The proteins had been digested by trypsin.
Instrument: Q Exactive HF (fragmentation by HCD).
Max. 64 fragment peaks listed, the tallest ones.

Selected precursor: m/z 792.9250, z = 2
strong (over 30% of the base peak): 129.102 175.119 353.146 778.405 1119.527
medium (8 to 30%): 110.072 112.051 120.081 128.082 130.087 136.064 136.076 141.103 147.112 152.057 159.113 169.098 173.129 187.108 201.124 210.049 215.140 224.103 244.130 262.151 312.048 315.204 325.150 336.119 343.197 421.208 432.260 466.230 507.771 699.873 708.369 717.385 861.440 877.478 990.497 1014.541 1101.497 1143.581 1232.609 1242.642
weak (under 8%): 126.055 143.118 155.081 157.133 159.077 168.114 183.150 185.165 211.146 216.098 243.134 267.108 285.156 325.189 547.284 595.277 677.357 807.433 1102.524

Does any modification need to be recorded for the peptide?
None to report.

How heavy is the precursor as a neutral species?
1583.835 Da, obtained as 2 × (m/z − 1.00728).

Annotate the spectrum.
175.119 y1 +R; 262.151 y2 +S; 677.357 y6; 778.405 y7 +T; 877.478 y8 +V; 1014.541 y9 +H; 507.771 y9++; 1143.581 y10 +E; 1242.642 y11 +V; 699.873 y13++ +GV; 187.108 b2 +SV; 244.130 b3 +G; 343.197 b4 +V; 708.369 b7 +VEH; 807.433 b8 +V; 169.098 b2-H2O; 325.189 b4-H2O; 159.113 a2; 315.204 a4; 110.072 imm(H)

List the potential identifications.
SVGVVEHVTSLTNSR 0.99

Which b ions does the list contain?
b2, b3, b4, b7 and b8.

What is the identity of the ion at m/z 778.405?
The ion y7 gives the peak at m/z 778.405; it corresponds to the last 7 residues (TSLTNSR), charge 1+.

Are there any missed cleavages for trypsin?
No missed sites.

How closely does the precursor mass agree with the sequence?
Error +5.5 ppm vs. calculated m/z 792.9206.